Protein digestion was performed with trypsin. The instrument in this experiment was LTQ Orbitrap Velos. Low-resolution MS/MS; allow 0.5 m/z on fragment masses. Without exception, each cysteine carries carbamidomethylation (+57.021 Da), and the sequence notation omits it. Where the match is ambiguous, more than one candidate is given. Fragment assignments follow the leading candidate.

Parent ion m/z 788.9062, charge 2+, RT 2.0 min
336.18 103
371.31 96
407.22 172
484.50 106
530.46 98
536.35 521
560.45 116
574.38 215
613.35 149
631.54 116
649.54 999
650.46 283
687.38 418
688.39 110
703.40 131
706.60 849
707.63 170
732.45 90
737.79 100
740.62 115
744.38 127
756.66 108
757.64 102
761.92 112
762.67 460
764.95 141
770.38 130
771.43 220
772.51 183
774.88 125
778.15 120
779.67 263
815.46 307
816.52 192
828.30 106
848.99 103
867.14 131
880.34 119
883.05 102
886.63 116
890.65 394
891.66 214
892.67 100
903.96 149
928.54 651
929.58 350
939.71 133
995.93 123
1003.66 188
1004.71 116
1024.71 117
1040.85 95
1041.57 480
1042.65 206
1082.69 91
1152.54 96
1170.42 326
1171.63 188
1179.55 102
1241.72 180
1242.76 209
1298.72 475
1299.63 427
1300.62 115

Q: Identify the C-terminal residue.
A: It is phenylalanine (F).

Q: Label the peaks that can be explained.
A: {"y3+ +GLF": 336.18, "y4+ +A": 407.22, "y5+ +E": 536.35, "y6+ +L": 649.54, "y7+ +I": 762.67, "y8+ +Q": 890.65, "y9+ +L": 1003.66, "b5+": 574.38, "b6+ +L": 687.38, "b7+ +Q": 815.46, "b8+ +I": 928.54, "b9+ +L": 1041.57, "b11+ +EA": 1241.72, "b12+ +G": 1298.72, "y6+ iso1": 650.46, "b6+ iso1": 688.39, "b7+ iso1": 816.52, "y8+ iso1": 891.66, "b8+ iso1": 929.58, "y9+ iso1": 1004.71, "b9+ iso1": 1042.65, "b12+ iso1": 1299.63}

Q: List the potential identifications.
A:
#1 DLSEELQILEAGLF - 99%